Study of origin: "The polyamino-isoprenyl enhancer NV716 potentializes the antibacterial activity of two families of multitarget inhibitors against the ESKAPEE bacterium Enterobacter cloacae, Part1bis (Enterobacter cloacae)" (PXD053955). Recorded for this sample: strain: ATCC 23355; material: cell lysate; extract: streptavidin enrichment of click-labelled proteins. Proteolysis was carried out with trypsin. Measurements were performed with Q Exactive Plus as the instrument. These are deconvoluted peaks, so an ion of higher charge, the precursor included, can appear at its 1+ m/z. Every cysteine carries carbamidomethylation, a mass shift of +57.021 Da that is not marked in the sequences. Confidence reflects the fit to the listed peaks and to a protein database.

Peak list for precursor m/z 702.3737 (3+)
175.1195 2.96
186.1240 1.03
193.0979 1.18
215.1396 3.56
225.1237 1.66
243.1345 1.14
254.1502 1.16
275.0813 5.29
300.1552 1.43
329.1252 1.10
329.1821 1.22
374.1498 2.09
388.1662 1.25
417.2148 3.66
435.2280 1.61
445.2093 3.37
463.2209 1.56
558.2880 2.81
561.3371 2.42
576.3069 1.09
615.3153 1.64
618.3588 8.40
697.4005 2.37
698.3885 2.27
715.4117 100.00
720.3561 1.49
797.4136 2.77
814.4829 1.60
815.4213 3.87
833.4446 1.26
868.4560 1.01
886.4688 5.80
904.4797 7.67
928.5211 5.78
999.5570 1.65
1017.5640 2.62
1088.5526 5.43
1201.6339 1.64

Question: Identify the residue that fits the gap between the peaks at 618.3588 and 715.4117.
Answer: The two peaks differ by 97.0529; this matches proline (P), residue mass 97.0528.

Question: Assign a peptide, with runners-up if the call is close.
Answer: ELGYLGSLAICNVPGSSLVR - 0.99

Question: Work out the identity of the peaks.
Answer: y1 175.1195, a2 215.1396, b2-H2O 225.1237, b2 243.1345, internal VPG 254.1502, internal CN 275.0813, b3 300.1552, internal GSLA 329.1821, internal CNV 374.1498, internal ICN 388.1662, a4 435.2280, b4-H2O 445.2093, b4 463.2209, b5-H2O 558.2880, y5 561.3371, b5 576.3069, b6-H2O 615.3153, y6 618.3588, y7-H2O 697.4005, y7-NH3 698.3885, y7 715.4117, b7 720.3561, y8 814.4829, b8-H2O 815.4213, b8 833.4446, b9-H2O 886.4688, b9 904.4797, y9 928.5211, b10-H2O 999.5570, b10 1017.5640, y10 1088.5526, y11 1201.6339

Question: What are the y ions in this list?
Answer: y1, y5, y6, y7, y8, y9, y10 and y11.

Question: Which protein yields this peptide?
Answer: Glutamine--fructose-6-phosphate aminotransferase [isomerizing] (glmS, A0A330GIN1), residues 365 to 384; it is shared, with other genes numbering 1.